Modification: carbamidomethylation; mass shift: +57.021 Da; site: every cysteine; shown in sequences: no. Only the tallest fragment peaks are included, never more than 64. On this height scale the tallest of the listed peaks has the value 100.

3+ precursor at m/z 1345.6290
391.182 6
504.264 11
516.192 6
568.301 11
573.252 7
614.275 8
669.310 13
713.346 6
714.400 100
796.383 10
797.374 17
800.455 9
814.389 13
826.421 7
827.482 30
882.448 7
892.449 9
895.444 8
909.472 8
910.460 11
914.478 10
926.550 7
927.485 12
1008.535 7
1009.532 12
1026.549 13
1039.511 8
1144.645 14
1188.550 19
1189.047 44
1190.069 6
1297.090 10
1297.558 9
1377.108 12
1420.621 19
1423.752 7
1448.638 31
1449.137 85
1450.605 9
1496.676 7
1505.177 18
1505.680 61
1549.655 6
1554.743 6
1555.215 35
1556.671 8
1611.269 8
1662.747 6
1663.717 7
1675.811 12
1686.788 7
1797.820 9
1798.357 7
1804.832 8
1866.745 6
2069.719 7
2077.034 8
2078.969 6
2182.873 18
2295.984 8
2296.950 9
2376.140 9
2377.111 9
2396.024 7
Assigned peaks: 391.182 y(3) +EDK, 504.264 y(4) +L, 714.400 y(6) +PL, 827.482 y(7) +L, 926.550 y(8) +V, 1144.645 y(10) +AF, 2376.140 y(20), 1188.550 y(20)^2, 1448.638 y(25)^2, 1505.177 y(26)^2 +I, 1611.269 y(28)^2 +LV, 814.389 b(7), 927.485 b(8) +L, 1026.549 b(9) +V, 1496.676 y(26)-NH3^2, 669.310 b(6)-NH3, 796.383 b(7)-H2O, 797.374 b(7)-NH3, 909.472 b(8)-H2O, 910.460 b(8)-NH3, 1008.535 b(9)-H2O, 1009.532 b(9)-NH3, 1189.047 y(20)^2 iso1, 1449.137 y(25)^2 iso1, 1505.680 y(26)^2 iso1
Call: ISIENEQLVIGSCSEPSDSWEHDYDAFVLPLLEDK
Confidence: 90%
PTMs: only the fixed ones
Mass error: -3.2 ppm
Matched intensity: 61%
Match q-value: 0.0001
Order not shown by the fragments: I1-Q7, G11-E15, P16-D25, A26-F27, P30-L31, E33-K35

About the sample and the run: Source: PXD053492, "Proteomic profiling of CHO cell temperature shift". Sample: Cricetulus griseus. Recorded for this sample: strain: CHO-K1 (monoclonal antibody producing); material: cells; medium: SFM-II; treatment: temperature shift to 31 °C. Digestion enzyme: trypsin. Mass spectrometer: Orbitrap Eclipse. Fragmentation method: HCD.